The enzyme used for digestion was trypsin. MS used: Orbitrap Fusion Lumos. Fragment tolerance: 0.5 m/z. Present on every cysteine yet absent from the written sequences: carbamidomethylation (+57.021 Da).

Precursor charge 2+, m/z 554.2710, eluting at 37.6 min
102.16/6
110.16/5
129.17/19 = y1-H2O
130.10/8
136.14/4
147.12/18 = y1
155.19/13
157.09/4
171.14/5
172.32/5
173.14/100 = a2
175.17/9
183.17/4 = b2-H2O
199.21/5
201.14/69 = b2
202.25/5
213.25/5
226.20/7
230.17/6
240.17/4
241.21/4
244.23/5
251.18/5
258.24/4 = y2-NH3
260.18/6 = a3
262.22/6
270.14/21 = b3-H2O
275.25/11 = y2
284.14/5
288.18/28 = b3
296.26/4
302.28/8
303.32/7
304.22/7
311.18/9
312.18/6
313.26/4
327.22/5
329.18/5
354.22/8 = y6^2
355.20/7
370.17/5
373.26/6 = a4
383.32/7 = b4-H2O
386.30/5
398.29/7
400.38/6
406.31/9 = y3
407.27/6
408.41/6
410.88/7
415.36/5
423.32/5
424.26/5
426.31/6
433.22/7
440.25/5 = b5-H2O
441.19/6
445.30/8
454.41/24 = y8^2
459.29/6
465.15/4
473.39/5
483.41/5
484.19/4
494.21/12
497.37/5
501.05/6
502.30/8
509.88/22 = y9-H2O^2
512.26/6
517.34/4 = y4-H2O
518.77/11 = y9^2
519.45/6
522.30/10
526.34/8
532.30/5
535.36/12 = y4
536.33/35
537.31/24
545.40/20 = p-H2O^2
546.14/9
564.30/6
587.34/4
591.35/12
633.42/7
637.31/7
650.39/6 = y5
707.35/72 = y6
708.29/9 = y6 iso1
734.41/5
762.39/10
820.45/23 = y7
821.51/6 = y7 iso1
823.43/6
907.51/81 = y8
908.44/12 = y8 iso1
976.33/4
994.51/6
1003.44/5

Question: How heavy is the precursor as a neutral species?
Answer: Mass (neutral) 1106.527 Da, computed as (m/z − 1.00728) × 2.

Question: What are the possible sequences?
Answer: AESIGDEMKK (firm)

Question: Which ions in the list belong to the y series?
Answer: y1, y2, y3, y4, y5, y6, y7, y8 and y9.